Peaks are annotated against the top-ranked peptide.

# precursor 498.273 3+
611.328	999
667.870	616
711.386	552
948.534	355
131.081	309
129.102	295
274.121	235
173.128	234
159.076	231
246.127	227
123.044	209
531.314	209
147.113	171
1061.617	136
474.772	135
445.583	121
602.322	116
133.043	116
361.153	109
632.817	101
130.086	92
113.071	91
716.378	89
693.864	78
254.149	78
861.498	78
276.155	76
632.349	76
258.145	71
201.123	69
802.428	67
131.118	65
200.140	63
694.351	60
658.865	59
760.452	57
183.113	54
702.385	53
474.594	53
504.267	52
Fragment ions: 147.113 = y1, 276.155 = y2, 504.267 = y4, 760.452 = y6, 861.498 = y7, 948.534 = y8, 474.772 = y8(2+), 1061.617 = y9, 531.314 = y9(2+), 611.328 = y10(2+), 667.870 = y11(2+), 445.583 = y11(3+), 711.386 = y12(2+), 474.594 = y12(3+), 159.076 = b2, 129.102 = y1-18, 130.086 = y1-17, 258.145 = y2-18, 602.322 = y10-18(2+), 658.865 = y11-18(2+), 702.385 = y12-18(2+), 254.149 = b3-18, 131.081 = a2, 173.128 = internal SL-28, 183.113 = internal SL-18, 201.123 = internal SL, 246.127 = internal LC[+57.0215]-28, 274.121 = internal LC[+57.0215], 361.153 = internal SLC[+57.0215], 133.043 = immonium C(cam)
Proposed sequence: ASLC[+57.0215]ISTKKEVEK [near certain, 99%]
PTMs: carbamidomethylation on C4
Elemental formula: C63H113N17O22S
Calculated monoisotopic mass: 1491.7967 Da
Matched intensity: 87%
Cleavages seen: 10 of 12
Residues whose order the peaks leave open: E10-V11

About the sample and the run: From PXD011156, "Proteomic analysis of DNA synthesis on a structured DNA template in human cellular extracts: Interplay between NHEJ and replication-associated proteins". The material is from Homo sapiens. The instrument in this experiment was Q Exactive.